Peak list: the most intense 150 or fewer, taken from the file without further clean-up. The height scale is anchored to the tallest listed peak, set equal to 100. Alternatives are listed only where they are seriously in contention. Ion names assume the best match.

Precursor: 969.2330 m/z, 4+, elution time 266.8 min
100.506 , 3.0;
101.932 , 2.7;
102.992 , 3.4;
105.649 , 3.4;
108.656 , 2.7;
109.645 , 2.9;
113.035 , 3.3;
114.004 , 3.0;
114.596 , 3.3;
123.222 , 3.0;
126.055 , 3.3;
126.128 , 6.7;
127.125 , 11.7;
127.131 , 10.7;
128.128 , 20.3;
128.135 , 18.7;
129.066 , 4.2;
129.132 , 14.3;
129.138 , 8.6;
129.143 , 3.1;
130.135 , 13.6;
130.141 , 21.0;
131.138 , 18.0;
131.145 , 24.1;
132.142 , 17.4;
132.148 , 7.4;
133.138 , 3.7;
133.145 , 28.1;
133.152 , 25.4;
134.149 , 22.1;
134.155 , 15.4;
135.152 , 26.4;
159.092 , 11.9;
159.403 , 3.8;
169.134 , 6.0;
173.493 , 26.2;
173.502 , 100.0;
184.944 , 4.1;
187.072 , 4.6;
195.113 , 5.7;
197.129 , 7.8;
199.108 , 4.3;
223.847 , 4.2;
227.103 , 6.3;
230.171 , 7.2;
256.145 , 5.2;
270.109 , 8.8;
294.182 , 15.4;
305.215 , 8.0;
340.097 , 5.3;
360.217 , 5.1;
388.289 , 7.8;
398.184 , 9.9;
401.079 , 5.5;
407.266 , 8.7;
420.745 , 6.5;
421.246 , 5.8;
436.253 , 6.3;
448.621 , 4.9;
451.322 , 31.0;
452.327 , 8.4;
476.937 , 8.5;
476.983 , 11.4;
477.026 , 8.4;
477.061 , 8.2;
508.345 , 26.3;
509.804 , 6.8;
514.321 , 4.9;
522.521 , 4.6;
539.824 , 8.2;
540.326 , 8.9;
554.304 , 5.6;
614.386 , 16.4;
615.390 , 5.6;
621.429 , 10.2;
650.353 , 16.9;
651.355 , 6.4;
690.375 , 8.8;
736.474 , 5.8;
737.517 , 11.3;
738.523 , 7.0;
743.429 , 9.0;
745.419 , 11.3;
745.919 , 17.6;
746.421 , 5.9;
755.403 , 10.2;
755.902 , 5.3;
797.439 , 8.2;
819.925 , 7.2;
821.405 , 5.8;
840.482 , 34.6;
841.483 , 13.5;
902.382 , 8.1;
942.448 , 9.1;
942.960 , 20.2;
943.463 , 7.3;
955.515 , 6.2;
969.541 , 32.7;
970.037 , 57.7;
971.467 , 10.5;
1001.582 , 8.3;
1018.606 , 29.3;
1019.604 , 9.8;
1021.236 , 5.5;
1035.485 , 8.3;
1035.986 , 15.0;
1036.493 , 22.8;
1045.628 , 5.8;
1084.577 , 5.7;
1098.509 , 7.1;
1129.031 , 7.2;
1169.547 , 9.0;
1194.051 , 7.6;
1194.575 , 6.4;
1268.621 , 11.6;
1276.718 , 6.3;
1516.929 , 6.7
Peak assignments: y1 +K[TMTpro] 451.32; y2 +G 508.35; y3 +L 621.43; y6 +PWN 1018.61; y6^2 509.80; b2 +[Acetyl]-SG 187.07; b8 902.38; b10 +PV 1098.51; b11 +A 1169.55; b12 +V 1268.62; y6-NH3 1001.58; int(PGD) 270.11; int(PWN) 398.18; W immonium 159.09; whole tag 305.22; reporter ion 126.13; reporter ion 127.13; reporter ion 127.13; reporter ion 128.13; reporter ion 128.14; reporter ion 129.13; reporter ion 129.14; reporter ion 129.14; reporter ion 130.14; reporter ion 130.14; reporter ion 131.14; reporter ion 131.15; reporter ion 132.14; reporter ion 132.15; reporter ion 133.14; reporter ion 133.15; reporter ion 133.15; reporter ion 134.15; reporter ion 134.16; reporter ion 135.15; y1 13C 452.33; y6 13C 1019.60
Candidates:
1) [Acetyl]-SGEDSEVRPVAVAEGSSNGSSGSPSPGDTLPWNLGK[TMTpro] [90%]
Elemental formula: C157[13C]7H258N44[15N]2O62
Monoisotopic mass: 3872.8625 Da
Precursor mass error: +10.4 ppm
Bonds covered: 9 of 35
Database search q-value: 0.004
Neutral mass: 3872.903 Da

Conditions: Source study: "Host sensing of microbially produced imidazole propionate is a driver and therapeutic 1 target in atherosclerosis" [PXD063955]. Origin (species): Mus musculus. Peptides were generated by digestion with trypsin. Instrument and fragmentation method: Orbitrap Fusion, HCD.